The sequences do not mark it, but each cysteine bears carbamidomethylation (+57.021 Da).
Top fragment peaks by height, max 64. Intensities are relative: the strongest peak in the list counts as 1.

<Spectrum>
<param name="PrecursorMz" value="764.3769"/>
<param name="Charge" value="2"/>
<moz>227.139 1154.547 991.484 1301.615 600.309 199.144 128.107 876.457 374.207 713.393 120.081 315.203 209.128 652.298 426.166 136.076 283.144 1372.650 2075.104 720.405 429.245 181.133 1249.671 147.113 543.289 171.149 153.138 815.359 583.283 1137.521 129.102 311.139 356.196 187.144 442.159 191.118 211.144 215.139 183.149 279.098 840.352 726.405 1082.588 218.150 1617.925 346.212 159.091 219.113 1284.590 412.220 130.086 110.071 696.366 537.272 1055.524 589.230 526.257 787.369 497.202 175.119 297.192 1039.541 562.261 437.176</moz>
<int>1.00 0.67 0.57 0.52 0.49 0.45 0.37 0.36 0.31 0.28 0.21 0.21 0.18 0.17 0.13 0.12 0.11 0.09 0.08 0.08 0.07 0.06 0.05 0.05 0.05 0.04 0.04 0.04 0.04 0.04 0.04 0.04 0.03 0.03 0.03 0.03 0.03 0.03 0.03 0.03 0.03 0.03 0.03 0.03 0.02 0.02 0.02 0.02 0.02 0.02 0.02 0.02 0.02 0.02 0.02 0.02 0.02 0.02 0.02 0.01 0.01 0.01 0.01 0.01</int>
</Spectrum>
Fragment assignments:
y1: 147.11
y2: 218.15
y3: 315.20
y4: 429.25
y5: 543.29
y6: 600.31
y7: 713.39
y8: 876.46
y9: 991.48
y10: 1154.55
y11: 1301.62
y12: 1372.65
b2: 227.14
b3: 374.21
b4: 537.27
b5: 652.30
b6: 815.36
y1-18: 129.10
y1-17: 130.09
y3-18: 297.19
y4-17: 412.22
y5-17: 526.26
y6-17: 583.28
y7-17: 696.37
y10-17: 1137.52
y11-17: 1284.59
b2-18: 209.13
b3-18: 356.20
a1: 128.11
a2: 199.14
a3: 346.21
a6: 787.37
internal AF-28: 191.12
internal AF: 219.11
internal YD: 279.10
internal FY-28: 283.14
internal FY: 311.14
internal FYD: 426.17
internal YDY: 442.16
internal AFYD: 497.20
internal FYDY: 589.23
immonium F: 120.08
immonium Y: 136.08
Peptide call: [+42.0106]-LAFYDYIGNNPAK
Probability: 85%
Precursor mass error: -0.8 ppm
Measured neutral mass: 1526.739 Da
Residues the ladder does not order: none

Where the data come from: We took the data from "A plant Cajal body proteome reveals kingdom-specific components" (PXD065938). The sample analysed here came from Nicotiana benthamiana. Experimental condition: material: leaf nuclear fractions and isolated Cajal bodies; extract: fluorescence-activated sorted nuclei and particles, crosslink reversed; method: label-free, Orbitrap Exploris 480, top20 HCD; pooled peak list. The protease here was trypsin. The software merged each recognised isotope cluster into one peak at charge 1.